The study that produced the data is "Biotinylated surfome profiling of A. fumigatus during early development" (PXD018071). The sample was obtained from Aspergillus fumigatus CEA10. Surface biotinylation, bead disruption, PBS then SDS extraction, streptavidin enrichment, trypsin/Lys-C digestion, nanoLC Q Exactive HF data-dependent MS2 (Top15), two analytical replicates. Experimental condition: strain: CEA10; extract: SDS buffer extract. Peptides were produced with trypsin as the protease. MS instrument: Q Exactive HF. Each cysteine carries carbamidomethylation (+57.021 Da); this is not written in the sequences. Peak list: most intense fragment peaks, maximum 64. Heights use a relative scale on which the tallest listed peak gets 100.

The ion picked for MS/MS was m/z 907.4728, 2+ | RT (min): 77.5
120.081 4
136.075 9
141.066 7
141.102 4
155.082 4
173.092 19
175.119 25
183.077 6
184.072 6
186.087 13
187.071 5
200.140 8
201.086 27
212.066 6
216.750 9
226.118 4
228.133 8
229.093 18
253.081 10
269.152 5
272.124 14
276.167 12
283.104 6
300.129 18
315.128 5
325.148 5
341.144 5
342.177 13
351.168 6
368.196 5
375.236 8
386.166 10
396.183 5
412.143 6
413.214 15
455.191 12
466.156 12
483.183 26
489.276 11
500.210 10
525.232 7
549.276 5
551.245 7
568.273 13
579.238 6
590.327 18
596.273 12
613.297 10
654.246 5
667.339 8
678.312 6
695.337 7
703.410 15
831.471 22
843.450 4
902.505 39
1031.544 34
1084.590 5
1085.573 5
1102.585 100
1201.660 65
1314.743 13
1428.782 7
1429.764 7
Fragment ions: 173.09 a2, 175.12 y1, 183.08 b2-H2O, 186.09 int AN, 200.14 int NL-CO, 201.09 b2, 228.13 int NL, 229.09 int NN, 272.12 b3, 276.17 y2, 300.13 int ANN, 315.13 int EAN, 342.18 int NNL, 375.24 y3, 386.17 b4, 413.21 int ANNL, 483.18 b5-NH3, 489.28 y4, 500.21 b5, 590.33 y5, 596.27 b6-NH3, 613.30 b6, 695.34 b7-NH3, 703.41 y6, 831.47 y7, 902.51 y8, 1031.54 y9, 1085.57 y10-NH3, 1102.59 y10, 1201.66 y11, 1314.74 y12, 1428.78 y13
Hits:
1. AEANNLVAEAQLTNVTR 99%
Chemical formula: C75H128N24O28
Backbone bonds with an ion: 15 of 16
Source protein: Sphingolipid long chain base-responsive protein PIL1 (KXV57_007191, A0A229XT78)
Location: 156-172
Measured neutral mass: 1812.931 Da